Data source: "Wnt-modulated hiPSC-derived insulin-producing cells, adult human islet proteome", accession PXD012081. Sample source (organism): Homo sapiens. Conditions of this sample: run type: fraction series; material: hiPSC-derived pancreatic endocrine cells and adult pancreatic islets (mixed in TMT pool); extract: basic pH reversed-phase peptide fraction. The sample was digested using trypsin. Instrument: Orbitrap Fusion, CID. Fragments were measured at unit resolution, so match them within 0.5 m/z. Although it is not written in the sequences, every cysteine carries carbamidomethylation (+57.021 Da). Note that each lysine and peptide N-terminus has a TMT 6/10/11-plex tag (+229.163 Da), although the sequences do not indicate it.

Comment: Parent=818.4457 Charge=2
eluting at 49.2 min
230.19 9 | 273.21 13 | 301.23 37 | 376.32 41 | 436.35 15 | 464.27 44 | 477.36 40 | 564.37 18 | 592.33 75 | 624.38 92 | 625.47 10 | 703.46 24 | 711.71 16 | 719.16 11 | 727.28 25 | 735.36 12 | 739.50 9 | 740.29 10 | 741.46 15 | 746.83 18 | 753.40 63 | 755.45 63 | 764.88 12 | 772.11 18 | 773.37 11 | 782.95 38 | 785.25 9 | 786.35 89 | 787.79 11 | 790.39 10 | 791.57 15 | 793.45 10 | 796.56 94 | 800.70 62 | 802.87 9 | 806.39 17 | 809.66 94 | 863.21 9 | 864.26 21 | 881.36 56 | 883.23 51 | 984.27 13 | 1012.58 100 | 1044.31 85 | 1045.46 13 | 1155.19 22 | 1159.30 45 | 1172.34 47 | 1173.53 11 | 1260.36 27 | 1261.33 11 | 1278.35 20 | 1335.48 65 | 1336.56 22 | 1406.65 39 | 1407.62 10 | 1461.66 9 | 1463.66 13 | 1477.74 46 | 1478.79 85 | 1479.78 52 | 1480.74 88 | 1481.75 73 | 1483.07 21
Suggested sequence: AYQYQEFTK
Estimated confidence: 99%
Mods: only the fixed ones
Elemental formula: C71[13C]8H116N14[15N]2O21
Error: +3.6 ppm
Share of listed intensity explained: 52%
Protein's organism: Homo sapiens
Precursor neutral mass: 1634.877 Da
Residues whose order the peaks leave open: none
Fragment matches:
- b6, 1012.58
- parent-H2O 2+, 809.66
- y3, 624.38
- y6, 1044.31
- b3, 592.33
- y8, 1335.48
- b4, 755.45
- y4, 753.40
- y5, 881.36
- b5, 883.23
- y7, 1172.34
- b7, 1159.30
- b2, 464.27
- y1, 376.32
- y2, 477.36
- b1, 301.23
- b8, 1260.36
- y8 isotope, 1336.56
- a3, 564.37
- a2, 436.35
- a1, 273.21
- y6 isotope, 1045.46
- y4-H2O, 735.36
- b8 isotope, 1261.33
- y7 isotope, 1173.53
- y3 isotope, 625.47